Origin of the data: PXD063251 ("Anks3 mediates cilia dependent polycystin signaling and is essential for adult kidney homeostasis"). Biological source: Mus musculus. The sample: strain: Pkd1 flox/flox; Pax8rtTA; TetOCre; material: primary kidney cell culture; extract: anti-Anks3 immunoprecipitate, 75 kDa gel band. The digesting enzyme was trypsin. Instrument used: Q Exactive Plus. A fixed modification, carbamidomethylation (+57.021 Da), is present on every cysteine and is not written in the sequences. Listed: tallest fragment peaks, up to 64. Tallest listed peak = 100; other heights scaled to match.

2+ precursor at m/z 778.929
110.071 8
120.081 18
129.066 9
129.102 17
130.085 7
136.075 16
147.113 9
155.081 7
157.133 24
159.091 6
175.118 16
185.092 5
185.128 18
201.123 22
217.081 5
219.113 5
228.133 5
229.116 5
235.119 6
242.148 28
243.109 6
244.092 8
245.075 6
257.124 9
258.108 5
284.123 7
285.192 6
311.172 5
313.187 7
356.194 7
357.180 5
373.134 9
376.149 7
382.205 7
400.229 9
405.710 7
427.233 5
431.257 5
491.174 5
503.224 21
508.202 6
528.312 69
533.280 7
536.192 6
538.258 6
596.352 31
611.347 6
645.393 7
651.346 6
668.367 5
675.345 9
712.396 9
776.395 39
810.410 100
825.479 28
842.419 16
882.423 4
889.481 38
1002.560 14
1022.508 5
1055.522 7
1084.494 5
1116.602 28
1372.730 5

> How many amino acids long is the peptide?
16 amino acid residues.

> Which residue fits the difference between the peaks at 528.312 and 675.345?
For a gap of 147.033, the match is methionine (M) with oxidation, with residue mass 147.035.

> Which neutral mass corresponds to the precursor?
1555.843 Da, the result of (m/z minus 1.00728) times 2.

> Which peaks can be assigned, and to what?
y1 = 147.113, y5 = 431.257, y6 = 528.312, y7 = 675.345, y8 = 776.395, y9 = 889.481, y10 = 1002.560, y11 = 1116.602, y14 = 1372.730, b2 = 185.128, b3 = 242.148, b4 = 313.187, b7 = 668.367, y1-H2O = 129.102, y1-NH3 = 130.085, y2-NH3 = 201.123, y7-CH4SO = 611.347, y8-CH4SO = 712.396, y9-CH4SO = 825.479, b6-NH3 = 538.258, b7-NH3 = 651.346, a2 = 157.133, a4 = 285.192, int(GA) = 129.066, int(PG) = 155.081, int(NL) = 228.133, int(QN) = 243.109, int(GAQ) = 257.124, int(PGGV) = 311.172, int(QNL) = 356.194, int(PGGVA) = 382.205

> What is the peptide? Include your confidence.
  AIGAQNLLTM(+15.99)PGGVAK | 99%